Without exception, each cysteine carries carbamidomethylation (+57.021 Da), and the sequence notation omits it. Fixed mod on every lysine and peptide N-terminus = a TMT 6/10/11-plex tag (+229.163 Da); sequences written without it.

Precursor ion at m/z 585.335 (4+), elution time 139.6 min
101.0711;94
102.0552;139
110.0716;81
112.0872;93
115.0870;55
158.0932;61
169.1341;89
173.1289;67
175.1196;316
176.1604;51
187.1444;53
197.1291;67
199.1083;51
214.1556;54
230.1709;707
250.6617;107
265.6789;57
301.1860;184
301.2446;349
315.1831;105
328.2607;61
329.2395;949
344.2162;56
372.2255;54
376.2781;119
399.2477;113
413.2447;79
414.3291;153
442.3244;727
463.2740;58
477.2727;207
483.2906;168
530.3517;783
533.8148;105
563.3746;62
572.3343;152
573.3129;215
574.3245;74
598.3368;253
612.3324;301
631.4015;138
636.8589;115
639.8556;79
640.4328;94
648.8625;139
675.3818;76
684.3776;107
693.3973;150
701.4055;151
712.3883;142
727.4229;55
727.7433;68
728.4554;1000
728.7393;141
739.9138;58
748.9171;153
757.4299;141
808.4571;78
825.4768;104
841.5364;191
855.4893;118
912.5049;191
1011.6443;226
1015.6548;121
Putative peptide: NREPVQLETLSIRGNNIR (confidence 0.99)
Mods: only the fixed ones
Share of listed intensity explained: 42%
From protein: Small nuclear ribonucleoprotein Sm D1 (Snrpd1, P62315)
Order not fixed by the main ion series: P4-V5, L10-S11, I12-R13, G14-N16
Peak identities: 230.1709 = whole tag | 175.1196 = y1 | 612.3324 = b3-NH3 | 598.3368 = b8++ | 573.3129 = y5 | 477.2727 = b6++ | 912.5049 = y8-NH3 | 483.2906 = b2-NH3 | 748.9171 = b11++ | 572.3343 = y10++ | 693.3973 = y12++ | 712.3883 = y6-NH3 | 757.4299 = y13++ | 102.0552 = immonium E | 648.8625 = b9++ | 855.4893 = y15++ | 636.8589 = y11++ | 250.6617 = b2++ | 684.3776 = b16+++ | 315.1831 = b3++ | 533.8148 = b7++ | 825.4768 = b5 | 101.0711 = immonium Q | 112.0872 = immonium R-NH3 | 413.2447 = b5++ | 639.8556 = b9-H2O++ | 808.4571 = b5-NH3 | 158.0932 = y1-NH3 | 739.9138 = b11-H2O++ | 344.2162 = b1

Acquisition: The material is from Mus musculus. The study asks how a stem-loop in the 5' UTR of mouse Hoxa9 mRNA recruits ribosomes through rRNA expansion segment ES9S. RNA-protein complexes were pulled down with 4xS1m-aptamer fusion RNAs (Hoxa9 elements P3 and P4 in C3H/10T1/2 cell lysate; Hoxa9 IRES180 and an unrelated viral IRES in E11.5 embryo lysate) against an aptamer-only control, and quantified by TMT 6plex. Conditions of this sample: strain: C3H/10T1/2; material: cell lysate; extract: 4xS1m aptamer RNA pulldown, RNase A eluate. Proteolytic enzyme: trypsin. Recorded with HCD fragmentation (instrument: LTQ Orbitrap Elite).